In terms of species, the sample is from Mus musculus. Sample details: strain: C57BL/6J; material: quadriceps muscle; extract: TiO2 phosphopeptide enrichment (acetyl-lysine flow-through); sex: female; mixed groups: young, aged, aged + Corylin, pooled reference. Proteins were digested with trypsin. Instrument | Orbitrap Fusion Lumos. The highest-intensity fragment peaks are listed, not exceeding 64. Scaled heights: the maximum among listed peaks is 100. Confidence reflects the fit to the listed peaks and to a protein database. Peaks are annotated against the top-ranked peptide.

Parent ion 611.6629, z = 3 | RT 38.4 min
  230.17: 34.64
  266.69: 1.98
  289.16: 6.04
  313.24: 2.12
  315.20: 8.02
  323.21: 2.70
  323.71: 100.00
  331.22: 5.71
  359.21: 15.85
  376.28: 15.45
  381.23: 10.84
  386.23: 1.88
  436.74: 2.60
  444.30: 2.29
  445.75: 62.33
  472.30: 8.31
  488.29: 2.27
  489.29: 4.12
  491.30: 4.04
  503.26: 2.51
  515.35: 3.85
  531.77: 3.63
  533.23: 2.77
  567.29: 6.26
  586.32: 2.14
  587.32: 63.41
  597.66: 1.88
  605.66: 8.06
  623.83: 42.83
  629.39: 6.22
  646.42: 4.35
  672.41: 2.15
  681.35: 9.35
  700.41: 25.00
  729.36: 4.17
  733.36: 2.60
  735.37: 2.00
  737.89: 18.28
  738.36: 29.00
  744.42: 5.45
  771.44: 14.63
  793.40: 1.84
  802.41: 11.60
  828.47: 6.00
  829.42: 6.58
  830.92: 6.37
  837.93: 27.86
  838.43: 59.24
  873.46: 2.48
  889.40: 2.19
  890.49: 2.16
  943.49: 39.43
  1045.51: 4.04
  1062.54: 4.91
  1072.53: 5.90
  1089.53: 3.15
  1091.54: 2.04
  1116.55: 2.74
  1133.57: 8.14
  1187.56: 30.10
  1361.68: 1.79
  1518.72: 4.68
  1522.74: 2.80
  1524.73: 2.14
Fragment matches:
y1 +K[TMT6plex] 376.28
y2^2+ +R 266.69
y3 +N 646.42
y3^2+ 323.71
y4^2+ +D 381.23
y5 +E 890.49
y5^2+ 445.75
y6^2+ +D 503.26
y7 +G 1062.54
y7^2+ 531.77
y8 +A 1133.57
y8^2+ 567.29
y9^2+ +I 623.83
y10 +D 1361.68
y10^2+ 681.35
y11^2+ +L 737.89
b1 +[TMT6plex]-E 359.21
b2 +L 472.30
b3 +D 587.32
b4 +I 700.41
b5 +A 771.44
b6 +G 828.47
b7 +D 943.49
b8 +E 1072.53
b9 +D 1187.56
b11^2+ +NR 729.36
y2-NH3 515.35
y3-NH3 629.39
y3-NH3^2+ 315.20
y4-NH3 744.42
y5-NH3 873.46
y5-H2O^2+ 436.74
y7-NH3 1045.51
y8-NH3 1116.55
a1 331.22
a2 444.30
a4 672.41
p-H2O^3+ 605.66
intact tag 230.17
Candidate: [TMT6plex]-ELDIAGDEDNRK[TMT6plex] 99%
PTMs: a TMT 6/10/11-plex tag on the N-terminus and a TMT 6/10/11-plex tag on K12
Chemical formula: C71[13C]8H131N19[15N]2O28
Calculated monoisotopic mass: 1831.9682 Da
Precursor mass error: -0.7 ppm
Share of listed intensity explained: 75%
Order not fixed by the main ion series: none